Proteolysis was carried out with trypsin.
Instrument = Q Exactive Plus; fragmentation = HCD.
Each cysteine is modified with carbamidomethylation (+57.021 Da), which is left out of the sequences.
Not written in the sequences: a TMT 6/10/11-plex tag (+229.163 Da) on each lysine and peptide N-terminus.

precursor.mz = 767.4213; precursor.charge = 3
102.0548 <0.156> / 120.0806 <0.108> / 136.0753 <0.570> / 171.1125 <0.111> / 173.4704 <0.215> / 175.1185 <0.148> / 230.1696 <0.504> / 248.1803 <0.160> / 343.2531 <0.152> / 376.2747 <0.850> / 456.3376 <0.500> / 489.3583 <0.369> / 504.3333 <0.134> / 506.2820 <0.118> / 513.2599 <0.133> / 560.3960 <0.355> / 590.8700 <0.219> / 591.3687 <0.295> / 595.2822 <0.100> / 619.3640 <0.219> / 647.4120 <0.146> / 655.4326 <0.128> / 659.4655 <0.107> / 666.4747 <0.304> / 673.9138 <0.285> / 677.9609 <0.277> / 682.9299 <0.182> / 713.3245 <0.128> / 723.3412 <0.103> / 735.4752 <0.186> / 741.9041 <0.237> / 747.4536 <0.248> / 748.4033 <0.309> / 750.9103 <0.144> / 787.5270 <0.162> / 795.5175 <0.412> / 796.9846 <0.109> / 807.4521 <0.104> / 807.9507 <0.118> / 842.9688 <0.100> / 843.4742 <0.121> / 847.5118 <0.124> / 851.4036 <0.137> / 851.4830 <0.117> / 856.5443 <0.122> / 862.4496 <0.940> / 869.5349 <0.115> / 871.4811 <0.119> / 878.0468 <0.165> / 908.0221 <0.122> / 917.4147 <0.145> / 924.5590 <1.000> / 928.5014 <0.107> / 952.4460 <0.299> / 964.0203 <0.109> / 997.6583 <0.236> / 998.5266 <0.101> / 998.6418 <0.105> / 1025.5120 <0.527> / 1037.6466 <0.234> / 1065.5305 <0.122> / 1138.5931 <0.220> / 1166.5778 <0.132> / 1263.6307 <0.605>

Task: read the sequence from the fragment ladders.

Precursor: m/z 767.4213; charge: 3+; neutral mass: 2299.242 Da.

Stepping through the y ions from the C-terminus, beginning from water plus a proton (19.018):
y1 175.1185: +156.1007 = R
y? 595.2822: +420.1637 = an unassigned stretch
y? 723.3412: +128.0590 = Q
y? 851.4036: +128.0624 = Q
y? 952.4460: +101.0424 = T
y? 1065.5305: +113.0845 = L/I
y? 1166.5778: +101.0473 = T
y? 1263.6307: +97.0529 = P
Last y -> MH+ (whole peptide): 1036.62 = an unassigned stretch

b ladder, starting at 1.007 for a proton, read from the N-terminus:
b1 343.2531: +342.2458 = L/I with the terminal +229.16
b2 456.3376: +113.0845 = L/I
b4 666.4747: +210.1371 = a gap that could be L/I + P
b5 795.5175: +129.0428 = E
b6 924.5590: +129.0415 = E
b7 1037.6466: +113.0876 = L/I

Sequence with mass gaps: LL(210.1371 Da)EELPTLTQQ(420.1637 Da)R. Mass does not tell L from I, so L stands for either.

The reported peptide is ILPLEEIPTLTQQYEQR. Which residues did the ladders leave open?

The gap of 210.1371 is PL, calculated 210.137.
The gap of 420.1637 is YEQ, calculated 420.164.
Total: 2299.263 Da calculated, 2299.242 Da from the precursor.

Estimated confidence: 90%
Annotated peaks: y1 = 175.12; y4 = 595.28; y5 = 723.34; y6 = 851.40; y7 = 952.45; y8 = 1065.53; y9 = 1166.58; y10 = 1263.63; b1 = 343.25; b2 = 456.34; b4 = 666.47; b5 = 795.52; b6 = 924.56; b7 = 1037.65; immonium E = 102.05; immonium Y = 136.08; cleaved tag = 230.17